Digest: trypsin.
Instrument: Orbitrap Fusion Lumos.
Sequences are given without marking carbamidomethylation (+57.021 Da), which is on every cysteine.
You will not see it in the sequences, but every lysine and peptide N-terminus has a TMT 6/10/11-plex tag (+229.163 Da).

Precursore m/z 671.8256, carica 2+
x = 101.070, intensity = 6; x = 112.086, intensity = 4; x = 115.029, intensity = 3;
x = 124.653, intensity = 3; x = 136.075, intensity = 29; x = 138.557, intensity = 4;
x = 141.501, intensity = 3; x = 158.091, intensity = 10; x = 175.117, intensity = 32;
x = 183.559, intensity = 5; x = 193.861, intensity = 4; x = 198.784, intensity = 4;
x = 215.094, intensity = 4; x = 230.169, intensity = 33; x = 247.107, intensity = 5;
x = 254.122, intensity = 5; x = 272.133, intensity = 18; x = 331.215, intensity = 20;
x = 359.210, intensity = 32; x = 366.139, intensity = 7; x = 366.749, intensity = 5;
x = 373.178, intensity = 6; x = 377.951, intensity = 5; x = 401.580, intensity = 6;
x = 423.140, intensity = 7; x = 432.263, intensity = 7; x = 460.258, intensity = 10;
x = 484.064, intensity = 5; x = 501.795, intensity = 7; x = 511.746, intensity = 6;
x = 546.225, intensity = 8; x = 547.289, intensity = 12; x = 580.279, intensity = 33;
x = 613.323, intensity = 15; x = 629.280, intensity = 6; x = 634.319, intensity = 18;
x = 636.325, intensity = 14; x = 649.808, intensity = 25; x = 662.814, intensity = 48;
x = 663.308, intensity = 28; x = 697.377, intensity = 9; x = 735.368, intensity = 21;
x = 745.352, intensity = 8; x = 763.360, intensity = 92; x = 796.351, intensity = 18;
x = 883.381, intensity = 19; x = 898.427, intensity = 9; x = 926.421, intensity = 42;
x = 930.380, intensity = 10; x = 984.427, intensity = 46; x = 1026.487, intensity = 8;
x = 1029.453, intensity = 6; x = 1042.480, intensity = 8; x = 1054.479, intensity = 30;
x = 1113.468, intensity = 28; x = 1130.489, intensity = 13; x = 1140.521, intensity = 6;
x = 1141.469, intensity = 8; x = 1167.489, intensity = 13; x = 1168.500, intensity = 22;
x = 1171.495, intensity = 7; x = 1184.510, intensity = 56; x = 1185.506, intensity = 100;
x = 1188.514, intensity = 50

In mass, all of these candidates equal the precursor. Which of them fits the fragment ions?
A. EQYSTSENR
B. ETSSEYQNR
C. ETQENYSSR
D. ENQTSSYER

The answer is ETSSEYQNR, option B. In terms of matched b and y ions, the counts are 4 for A, 12 for B, 5 for C and 3 for D.

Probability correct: 0.99
Identified fragments: 101.070 Imm-Q, 112.086 Imm-R-NH3, 136.075 Imm-Y, 158.091 y(1)-NH3, 175.117 y(1), 230.169 whole tag, 272.133 y(2)-NH3, 331.215 a(1), 359.210 b(1), 432.263 a(2), 460.258 b(2), 547.289 b(3), 580.279 y(4), 634.319 b(4), 662.814 precursor-H2O 2+, 663.308 precursor-NH3 2+, 735.368 a(5), 745.352 b(5)-H2O, 763.360 b(5), 796.351 y(6), 883.381 y(7), 898.427 a(6), 926.421 b(6), 984.427 y(8), 1026.487 a(7), 1054.479 b(7)